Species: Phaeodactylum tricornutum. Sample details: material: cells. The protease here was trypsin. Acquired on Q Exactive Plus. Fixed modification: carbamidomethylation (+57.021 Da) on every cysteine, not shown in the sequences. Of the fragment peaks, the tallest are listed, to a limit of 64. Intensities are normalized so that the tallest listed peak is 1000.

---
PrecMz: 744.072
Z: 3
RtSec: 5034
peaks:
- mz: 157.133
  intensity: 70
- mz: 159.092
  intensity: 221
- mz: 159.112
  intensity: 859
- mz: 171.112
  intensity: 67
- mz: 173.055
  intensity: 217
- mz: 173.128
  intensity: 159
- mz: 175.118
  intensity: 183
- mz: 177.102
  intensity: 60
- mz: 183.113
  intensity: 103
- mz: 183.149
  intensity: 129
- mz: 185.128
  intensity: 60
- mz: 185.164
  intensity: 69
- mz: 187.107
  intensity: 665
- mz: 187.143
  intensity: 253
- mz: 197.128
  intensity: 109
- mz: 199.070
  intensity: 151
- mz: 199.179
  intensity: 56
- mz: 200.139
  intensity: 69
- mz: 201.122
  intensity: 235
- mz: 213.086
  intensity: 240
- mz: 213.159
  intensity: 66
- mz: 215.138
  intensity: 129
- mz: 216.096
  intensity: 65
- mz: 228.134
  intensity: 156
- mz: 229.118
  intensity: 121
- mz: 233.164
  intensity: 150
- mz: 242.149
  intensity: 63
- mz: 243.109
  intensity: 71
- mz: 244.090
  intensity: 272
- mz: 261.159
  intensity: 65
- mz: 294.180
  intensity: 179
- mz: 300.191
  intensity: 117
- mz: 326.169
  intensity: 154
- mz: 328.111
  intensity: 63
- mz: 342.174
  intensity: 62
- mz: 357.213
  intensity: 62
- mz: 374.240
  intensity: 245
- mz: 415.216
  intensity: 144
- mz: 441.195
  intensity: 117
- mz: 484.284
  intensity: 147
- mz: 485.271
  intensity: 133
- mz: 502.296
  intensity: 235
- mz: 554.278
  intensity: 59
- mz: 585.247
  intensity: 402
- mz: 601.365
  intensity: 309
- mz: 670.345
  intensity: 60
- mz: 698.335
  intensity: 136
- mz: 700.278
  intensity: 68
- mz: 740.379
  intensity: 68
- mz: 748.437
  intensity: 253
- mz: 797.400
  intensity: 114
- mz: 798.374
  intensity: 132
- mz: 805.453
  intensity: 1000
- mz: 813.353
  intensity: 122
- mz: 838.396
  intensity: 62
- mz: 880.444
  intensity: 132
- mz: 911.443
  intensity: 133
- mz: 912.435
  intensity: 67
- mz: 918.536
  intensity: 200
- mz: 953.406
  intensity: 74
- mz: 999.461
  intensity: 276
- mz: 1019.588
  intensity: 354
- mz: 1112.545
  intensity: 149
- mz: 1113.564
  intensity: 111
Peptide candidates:
1) SVIDPDLGSDIVTLGFVQNLK (99%)
Molecular formula: C100H164N24O33 | Bonds covered: 14 of 20 | Protein's organism: Phaeodactylum tricornutum | Order taken from the database: S1-V2, P5-L7, S9-D10, N19-K21
Peak identities: a2 (159.11) | internal LG (171.11) | internal VT-28 (173.13) | internal VT-18 (183.11) | internal VI-28 (185.16) | b2 (187.11) | internal TL-28 (187.14) | internal TL-18 (197.13) | internal VQ-28 (200.14) | internal VT (201.12) | internal DP (213.09) | internal VI (213.16) | internal TL (215.14) | internal VQ (228.13) | internal ID (229.12) | internal QN (243.11) | b3 (300.19) | internal IDP (326.17) | internal DPD (328.11) | internal VQN (342.17) | y3-17 (357.21) | y3 (374.24) | b4 (415.22) | internal IDPD (441.20) | y4-18 (484.28) | y4-17 (485.27) | y4 (502.30) | internal PDLGSD (585.25) | y5 (601.37) | b7 (740.38) | y6 (748.44) | b8 (797.40) | y7 (805.45) | y8 (918.54) | b10 (999.46) | y9 (1019.59) | b11 (1112.55)